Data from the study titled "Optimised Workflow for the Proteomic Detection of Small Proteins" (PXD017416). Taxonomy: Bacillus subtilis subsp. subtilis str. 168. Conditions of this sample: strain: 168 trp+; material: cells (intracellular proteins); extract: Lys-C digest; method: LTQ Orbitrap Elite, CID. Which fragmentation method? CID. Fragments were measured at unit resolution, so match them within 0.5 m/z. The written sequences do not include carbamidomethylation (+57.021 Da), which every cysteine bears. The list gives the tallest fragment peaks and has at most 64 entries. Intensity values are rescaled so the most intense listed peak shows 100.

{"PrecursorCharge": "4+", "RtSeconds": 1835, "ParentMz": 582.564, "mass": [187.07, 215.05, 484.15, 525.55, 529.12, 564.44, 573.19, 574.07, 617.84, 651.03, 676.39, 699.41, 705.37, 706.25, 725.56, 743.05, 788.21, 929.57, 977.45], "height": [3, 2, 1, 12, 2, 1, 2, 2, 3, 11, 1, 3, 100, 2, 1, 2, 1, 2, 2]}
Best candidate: TLYVQRDQTPAHLSLSQELK
How sure: 90%
Modifications: none
Matched intensity: 80%
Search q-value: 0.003
Protein: Iron-sulfur cluster assembly protein SufD (sufD, O32165)
Precursor neutral mass: 2326.227 Da
Matched peaks: y_16³⁺ (617.84), y_17³⁺ (651.03), y_18³⁺ (705.37), b_2 (215.05), y_6-H2O (699.41), a_2 (187.07)